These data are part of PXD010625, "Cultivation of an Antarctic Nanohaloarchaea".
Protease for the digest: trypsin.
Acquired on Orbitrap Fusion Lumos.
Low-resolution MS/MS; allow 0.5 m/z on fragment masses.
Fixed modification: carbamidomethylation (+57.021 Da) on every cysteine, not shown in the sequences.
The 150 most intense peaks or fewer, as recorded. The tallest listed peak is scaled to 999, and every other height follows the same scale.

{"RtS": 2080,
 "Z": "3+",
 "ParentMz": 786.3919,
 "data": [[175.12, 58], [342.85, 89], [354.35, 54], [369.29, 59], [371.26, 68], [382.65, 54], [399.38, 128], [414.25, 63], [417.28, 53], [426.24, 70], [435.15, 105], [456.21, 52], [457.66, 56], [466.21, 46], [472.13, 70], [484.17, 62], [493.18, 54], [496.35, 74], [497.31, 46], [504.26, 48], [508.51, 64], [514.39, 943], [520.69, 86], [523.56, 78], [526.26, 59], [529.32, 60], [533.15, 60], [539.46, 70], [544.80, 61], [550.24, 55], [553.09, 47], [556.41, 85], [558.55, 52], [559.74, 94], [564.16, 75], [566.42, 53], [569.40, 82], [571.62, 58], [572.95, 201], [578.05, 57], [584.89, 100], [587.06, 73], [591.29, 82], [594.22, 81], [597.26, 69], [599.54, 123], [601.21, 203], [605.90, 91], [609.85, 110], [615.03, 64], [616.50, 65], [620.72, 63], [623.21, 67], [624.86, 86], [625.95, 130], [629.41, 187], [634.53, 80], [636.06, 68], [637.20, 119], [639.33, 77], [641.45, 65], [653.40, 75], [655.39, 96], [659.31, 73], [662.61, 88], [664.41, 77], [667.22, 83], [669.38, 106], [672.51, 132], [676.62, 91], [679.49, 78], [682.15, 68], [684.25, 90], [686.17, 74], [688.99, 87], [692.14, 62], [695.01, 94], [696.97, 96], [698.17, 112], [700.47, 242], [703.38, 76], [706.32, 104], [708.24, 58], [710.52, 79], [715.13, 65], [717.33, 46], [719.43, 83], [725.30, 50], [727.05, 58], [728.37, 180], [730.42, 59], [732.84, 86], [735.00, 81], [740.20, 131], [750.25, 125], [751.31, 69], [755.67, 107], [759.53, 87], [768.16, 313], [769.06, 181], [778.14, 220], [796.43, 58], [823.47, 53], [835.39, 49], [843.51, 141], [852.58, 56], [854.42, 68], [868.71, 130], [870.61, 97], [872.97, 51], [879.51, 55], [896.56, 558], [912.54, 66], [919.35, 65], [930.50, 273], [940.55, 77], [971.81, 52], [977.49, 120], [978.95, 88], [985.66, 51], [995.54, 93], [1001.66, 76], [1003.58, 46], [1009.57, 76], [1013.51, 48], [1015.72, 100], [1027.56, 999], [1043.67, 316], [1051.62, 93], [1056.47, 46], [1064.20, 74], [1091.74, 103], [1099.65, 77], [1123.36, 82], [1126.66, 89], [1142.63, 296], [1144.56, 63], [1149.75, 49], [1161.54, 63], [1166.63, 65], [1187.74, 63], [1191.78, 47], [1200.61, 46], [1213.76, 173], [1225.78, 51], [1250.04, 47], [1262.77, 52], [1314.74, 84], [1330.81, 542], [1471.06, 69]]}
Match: LSERDVPVFTADPSDVDPLER
Confidence in the match: 0.99
Modifications: none; Molecular formula: C102H161N27O37; Monoisotopic mass: 2356.1547 Da; Matched intensity: 37%; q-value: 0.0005; Precursor neutral mass: 2356.154 Da; Residues whose order the peaks leave open: L1-V6, P7-V8, L19-E20
Fragment ions: 175.12 y1, 399.38 b7++ or y3-H2O, 417.28 y3, 496.35 y4-H2O, 514.39 y4, 572.95 b10++, 599.54 b11-H2O++, 629.41 y5, 700.47 b6, 728.37 y6, 843.51 y7, 896.56 b8, 912.54 y8-H2O, 930.50 y8, 1009.57 y9-H2O, 1027.56 y9, 1043.67 b9, 1126.66 b10-H2O, 1142.63 y10, 1213.76 y11, 1314.74 y12, 1330.81 b12